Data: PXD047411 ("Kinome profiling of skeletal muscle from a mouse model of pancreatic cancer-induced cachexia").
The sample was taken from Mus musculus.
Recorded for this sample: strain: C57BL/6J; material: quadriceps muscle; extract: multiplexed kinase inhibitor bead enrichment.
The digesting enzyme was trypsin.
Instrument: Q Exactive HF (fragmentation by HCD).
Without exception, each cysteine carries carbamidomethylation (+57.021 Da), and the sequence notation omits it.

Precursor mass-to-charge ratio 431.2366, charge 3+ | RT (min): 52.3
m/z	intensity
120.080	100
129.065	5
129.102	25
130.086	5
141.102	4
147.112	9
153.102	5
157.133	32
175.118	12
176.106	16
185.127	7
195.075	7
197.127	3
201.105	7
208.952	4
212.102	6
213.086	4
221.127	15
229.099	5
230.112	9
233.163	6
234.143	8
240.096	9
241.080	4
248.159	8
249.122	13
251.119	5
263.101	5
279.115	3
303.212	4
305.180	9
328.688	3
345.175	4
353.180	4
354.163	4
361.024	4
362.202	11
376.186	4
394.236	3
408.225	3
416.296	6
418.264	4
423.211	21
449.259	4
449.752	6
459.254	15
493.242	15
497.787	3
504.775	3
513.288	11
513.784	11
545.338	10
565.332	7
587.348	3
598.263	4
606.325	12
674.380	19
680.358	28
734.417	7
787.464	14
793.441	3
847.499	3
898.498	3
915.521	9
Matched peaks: y1 175.118, y2 303.212, y3 416.296, y4 545.338, y5 674.380, y6 787.464, y6(2+) 394.236, y7 915.521, b2 249.122, y5-H2O(2+) 328.688, y7-NH3 898.498, y7-H2O(2+) 449.259, y7-NH3(2+) 449.752, y8-H2O(2+) 513.288, y8-NH3(2+) 513.784, a2 221.127, immonium F 120.080
Peptide candidates:
#1 FTQQIEELKR 99%
PTMs: none
Calculated monoisotopic mass: 1290.6932 Da
Precursor mass error: -4.0 ppm
Intensity explained: 40%
Bond coverage: 8 of 9
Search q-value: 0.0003
Specificity: one end was not made by the enzyme